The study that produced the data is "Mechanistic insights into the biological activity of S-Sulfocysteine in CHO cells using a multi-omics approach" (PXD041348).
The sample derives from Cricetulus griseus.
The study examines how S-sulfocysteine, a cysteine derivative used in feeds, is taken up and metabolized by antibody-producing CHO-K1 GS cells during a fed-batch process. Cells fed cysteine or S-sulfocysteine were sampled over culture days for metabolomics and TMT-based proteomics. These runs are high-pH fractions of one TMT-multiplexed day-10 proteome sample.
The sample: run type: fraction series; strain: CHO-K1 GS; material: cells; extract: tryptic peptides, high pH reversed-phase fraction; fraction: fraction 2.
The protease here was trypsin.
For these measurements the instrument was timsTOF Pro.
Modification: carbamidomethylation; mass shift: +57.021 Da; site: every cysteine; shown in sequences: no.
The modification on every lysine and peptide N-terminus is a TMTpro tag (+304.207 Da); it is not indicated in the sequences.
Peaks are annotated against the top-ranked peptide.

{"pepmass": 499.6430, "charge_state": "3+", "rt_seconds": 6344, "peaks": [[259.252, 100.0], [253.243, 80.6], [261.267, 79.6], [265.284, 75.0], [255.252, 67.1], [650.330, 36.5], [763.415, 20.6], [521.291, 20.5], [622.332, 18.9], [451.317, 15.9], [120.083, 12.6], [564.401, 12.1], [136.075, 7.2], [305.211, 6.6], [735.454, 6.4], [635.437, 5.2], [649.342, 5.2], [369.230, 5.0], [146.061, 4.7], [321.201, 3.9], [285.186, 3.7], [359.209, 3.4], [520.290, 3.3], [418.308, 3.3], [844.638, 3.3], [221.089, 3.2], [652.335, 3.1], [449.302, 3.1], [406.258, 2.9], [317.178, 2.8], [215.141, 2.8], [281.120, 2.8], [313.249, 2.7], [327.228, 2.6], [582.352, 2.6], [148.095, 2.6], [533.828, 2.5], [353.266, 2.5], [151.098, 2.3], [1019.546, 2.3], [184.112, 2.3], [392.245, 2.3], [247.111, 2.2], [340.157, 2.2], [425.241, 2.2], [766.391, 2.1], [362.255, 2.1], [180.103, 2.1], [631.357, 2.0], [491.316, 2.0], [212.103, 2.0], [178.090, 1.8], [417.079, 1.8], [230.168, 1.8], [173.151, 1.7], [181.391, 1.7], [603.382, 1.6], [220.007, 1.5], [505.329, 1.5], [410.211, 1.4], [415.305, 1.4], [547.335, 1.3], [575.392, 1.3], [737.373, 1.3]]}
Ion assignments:
451.317,y_1
564.401,y_2
635.437,y_3
406.258,b_1
521.291,b_2
650.330,b_3
763.415,b_4
622.332,a_3
305.211,whole tag
Interpretation: TDEIVALK
How sure: 0.99
PTMs: only the fixed ones
Elemental formula: C55[13C]14H119N11[15N]4O20
Precursor mass error: -2.3 ppm
Matched intensity: 20%
Backbone bonds with an ion: 7 of 7
Measured neutral mass: 1495.907 Da